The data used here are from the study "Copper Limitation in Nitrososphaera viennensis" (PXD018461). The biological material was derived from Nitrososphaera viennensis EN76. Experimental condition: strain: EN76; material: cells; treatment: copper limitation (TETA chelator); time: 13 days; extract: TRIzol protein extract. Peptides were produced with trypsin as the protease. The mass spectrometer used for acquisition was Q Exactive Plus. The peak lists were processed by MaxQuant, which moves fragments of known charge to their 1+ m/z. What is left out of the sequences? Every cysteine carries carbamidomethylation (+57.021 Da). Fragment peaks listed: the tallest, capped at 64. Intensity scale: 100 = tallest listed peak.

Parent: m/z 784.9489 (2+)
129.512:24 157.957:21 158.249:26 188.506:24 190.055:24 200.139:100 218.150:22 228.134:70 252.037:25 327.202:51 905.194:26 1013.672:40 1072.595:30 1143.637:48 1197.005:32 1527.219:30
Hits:
1. NIVVAGYGHVGKGVAK [fairly high]
Mods: none; Calculated mass: 1567.8835 Da; Precursor error: -0.1 ppm; Matched intensity: 54%; From protein: Adenosylhomocysteinase (ahcY1, A0A060HIF9); Precursor neutral mass: 1567.883 Da
Annotated peaks:
a(2) 200.14
y(2) 218.15
b(2) 228.13
b(3) 327.20
y(11) 1072.60
y(12) 1143.64